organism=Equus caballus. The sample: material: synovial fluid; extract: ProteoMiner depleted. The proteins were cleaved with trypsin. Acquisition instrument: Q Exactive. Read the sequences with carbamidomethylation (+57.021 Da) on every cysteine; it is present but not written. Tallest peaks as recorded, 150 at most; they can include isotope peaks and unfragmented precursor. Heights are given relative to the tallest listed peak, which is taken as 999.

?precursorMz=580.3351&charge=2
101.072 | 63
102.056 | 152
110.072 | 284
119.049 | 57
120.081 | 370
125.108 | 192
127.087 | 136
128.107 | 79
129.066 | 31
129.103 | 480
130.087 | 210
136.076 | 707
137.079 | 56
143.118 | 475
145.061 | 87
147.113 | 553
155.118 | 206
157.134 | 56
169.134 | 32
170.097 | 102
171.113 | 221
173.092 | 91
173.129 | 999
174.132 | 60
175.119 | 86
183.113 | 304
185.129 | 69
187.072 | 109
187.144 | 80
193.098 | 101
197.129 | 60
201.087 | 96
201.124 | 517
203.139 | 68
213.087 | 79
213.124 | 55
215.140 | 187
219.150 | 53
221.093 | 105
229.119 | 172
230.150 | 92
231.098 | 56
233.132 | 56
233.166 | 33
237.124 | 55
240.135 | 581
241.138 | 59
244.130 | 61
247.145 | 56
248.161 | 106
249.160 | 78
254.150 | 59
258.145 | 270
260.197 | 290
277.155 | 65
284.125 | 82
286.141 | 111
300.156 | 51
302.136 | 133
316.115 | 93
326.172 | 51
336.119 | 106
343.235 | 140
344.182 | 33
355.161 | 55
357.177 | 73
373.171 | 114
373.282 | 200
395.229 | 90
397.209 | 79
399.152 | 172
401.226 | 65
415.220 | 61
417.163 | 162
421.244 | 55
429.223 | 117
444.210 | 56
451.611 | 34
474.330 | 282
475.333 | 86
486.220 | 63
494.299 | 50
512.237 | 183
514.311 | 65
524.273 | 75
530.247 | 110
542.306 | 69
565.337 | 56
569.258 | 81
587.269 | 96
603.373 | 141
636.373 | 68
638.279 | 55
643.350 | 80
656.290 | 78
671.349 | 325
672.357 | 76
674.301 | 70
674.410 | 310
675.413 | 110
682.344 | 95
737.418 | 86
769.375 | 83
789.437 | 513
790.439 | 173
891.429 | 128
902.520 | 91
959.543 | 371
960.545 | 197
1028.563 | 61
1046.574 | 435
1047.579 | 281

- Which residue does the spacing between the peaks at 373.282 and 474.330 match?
  Measured gap 101.048 versus residue mass 101.048: a match to threonine (T).

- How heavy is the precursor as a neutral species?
  By the relation M = (m/z − 1.00728) × 2, M is 1158.656 Da.

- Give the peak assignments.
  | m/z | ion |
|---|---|
| 102.056 | Imm-E |
| 129.103 | y1-H2O |
| 130.087 | y1-NH3 |
| 143.118 | internal-GL-CO |
| 145.061 | internal-SG |
| 147.113 | y1 |
| 171.113 | internal-GL |
| 173.092 | internal-AE-CO |
| 173.129 | a2 |
| 174.132 | a2 iso1 |
| 183.113 | b2-H2O |
| 187.072 | internal-DA |
| 187.144 | internal-TL-CO |
| 197.129 | internal-TL-H2O |
| 201.087 | internal-AE |
| 201.124 | b2 |
| 213.087 | internal-ET-H2O |
| 215.140 | internal-TL |
| 229.119 | internal-LD |
| 230.150 | a3 |
| 231.098 | internal-ET |
| 240.135 | b3-H2O |
| 241.138 | b3-H2O iso1 |
| 258.145 | b3 |
| 260.197 | y2 |
| 284.125 | internal-AET-H2O |
| 286.141 | internal-GLD |
| 300.156 | internal-LDA |
| 302.136 | internal-AET |
| 316.115 | internal-DAE |
| 326.172 | internal-ETL-H2O |
| 344.182 | internal-ETL |
| 357.177 | internal-GLDA |
| 373.171 | internal-SGLD |
| 373.282 | y3 |
| 415.220 | internal-AETL |
| 417.163 | internal-DAET |
| 474.330 | y4 |
| 475.333 | y4 iso1 |
| 603.373 | y5 |
| 674.410 | y6 |
| 675.413 | y6 iso1 |
| 769.375 | b8-H2O |
| 789.437 | y7 |
| 790.439 | y7 iso1 |
| 902.520 | y8 |
| 959.543 | y9 |
| 960.545 | y9 iso1 |
| 1028.563 | y10-H2O |
| 1046.574 | y10 |
| 1047.579 | y10 iso1 |

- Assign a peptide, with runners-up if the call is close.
  LSGLDAETLLK
Estimated confidence: 99%

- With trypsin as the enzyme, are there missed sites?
  Count: 0.

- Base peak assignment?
  m/z 173.129 represents a2, namely the first 2 residues (LS), charge 1+, minus CO.

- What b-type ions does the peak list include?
  b2 and b3.